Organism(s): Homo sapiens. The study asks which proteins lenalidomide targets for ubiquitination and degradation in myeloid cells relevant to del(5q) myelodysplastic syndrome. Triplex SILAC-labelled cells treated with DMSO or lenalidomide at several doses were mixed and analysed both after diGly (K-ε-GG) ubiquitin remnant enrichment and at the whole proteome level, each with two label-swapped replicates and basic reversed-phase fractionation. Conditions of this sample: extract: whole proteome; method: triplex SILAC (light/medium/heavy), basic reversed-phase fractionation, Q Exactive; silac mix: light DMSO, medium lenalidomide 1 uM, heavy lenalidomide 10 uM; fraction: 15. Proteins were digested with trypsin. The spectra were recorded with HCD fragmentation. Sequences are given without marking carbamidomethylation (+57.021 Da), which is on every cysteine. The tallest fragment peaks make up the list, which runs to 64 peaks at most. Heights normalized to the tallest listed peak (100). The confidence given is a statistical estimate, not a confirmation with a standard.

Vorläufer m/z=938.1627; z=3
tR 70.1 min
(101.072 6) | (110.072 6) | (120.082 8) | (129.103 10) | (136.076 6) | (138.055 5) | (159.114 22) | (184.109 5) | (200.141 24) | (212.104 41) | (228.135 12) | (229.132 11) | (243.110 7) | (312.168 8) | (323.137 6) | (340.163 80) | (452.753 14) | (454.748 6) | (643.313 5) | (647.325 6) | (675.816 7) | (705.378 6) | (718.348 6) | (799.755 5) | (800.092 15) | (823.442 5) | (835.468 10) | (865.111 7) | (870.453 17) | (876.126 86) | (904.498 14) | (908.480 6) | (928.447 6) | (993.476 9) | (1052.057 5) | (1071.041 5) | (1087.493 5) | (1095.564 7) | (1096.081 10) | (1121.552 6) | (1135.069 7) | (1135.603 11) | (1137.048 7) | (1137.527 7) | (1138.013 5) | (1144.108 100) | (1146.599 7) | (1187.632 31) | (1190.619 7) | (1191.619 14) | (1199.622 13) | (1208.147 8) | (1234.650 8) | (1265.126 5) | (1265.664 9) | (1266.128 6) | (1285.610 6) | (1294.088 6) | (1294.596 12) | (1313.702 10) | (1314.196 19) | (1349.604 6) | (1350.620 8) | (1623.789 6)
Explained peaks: 993.476 y8+, 1121.552 y9+, 1234.650 y10+, 823.442 y14++, 1052.057 y18++, 1095.564 y19++, 1144.108 y20++, 1208.147 y21++, 1313.702 y23++, 876.126 y23+++, 129.103 y1-H2O+, 1135.603 y20-NH3++, 1199.622 y21-NH3++, 159.114 a2+, 340.163 int. PNQ, 101.072 Q immonium, 1314.196 y23++ iso1
Match: SVPNQPSTNEILQAVLKECSKENVK
Estimated probability: 90%
Alternative assignments: none in contention
PTMs: only the fixed ones
Elemental formula: C119H202N34O42S
Precursor mass error: +8.0 ppm
From protein: Proteasome adapter and scaffold protein ECM29 (ECPAS, Q5VYK3)
Location: 1606-1630
Taxon: Homo sapiens
Order not fixed by the main ion series: S1-V2, P3-N4, T8-I11, L12-V15, E18-K25